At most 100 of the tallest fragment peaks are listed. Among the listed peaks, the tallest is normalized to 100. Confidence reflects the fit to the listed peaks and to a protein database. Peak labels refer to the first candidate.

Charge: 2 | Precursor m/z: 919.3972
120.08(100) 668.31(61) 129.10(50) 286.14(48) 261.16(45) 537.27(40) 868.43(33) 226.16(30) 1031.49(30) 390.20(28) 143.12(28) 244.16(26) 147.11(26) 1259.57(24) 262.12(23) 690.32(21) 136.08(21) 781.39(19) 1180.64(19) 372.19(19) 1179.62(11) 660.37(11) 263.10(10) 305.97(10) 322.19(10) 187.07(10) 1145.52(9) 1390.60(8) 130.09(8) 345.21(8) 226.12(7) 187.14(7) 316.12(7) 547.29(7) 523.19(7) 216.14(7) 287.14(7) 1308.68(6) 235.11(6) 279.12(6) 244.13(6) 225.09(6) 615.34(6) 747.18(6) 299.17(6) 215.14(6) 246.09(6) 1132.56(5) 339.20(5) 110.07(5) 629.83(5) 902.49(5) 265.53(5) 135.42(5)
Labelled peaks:
120.08	immonium F
668.31	y5
129.10	y1-H2O
261.16	y2
537.27	y4
868.43	y7
1031.49	y8
390.20	y3
147.11	y1
1259.57	y10
262.12	int FN
136.08	immonium Y
781.39	y6
372.19	y3-H2O
187.07	b2
1145.52	y9
1390.60	y11
130.09	y1-NH3
279.12	int MF
244.13	y2-NH3
246.09	int NM
Possible identities:
* GEFNMNNYSIMFENK, probability 99%
Formula: C80H116N20O26S2
Bond coverage: 12 of 14
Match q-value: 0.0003
Protein match: Phage protein (CD630_09750, Q183Y0)
Observed mass: 1836.780 Da
Stretches of unproven order: G1-E2, F3-N4

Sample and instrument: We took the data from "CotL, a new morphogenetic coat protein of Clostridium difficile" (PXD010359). Material from Clostridioides difficile 630 was analysed. Spore protein pellets in 8 M urea/100 mM NH4HCO3, sonicated, reduced (TCEP), alkylated (iodoacetamide), digested with Lys-C then trypsin, C18 desalted; nLC-1000 coupled to Q Exactive HF, DDA. Sample details: strain: 630; material: spores; extract: total spore proteins, urea 8 M. The enzyme used for digestion was trypsin. For these measurements the instrument was Q Exactive HF and fragmentation was done by HCD.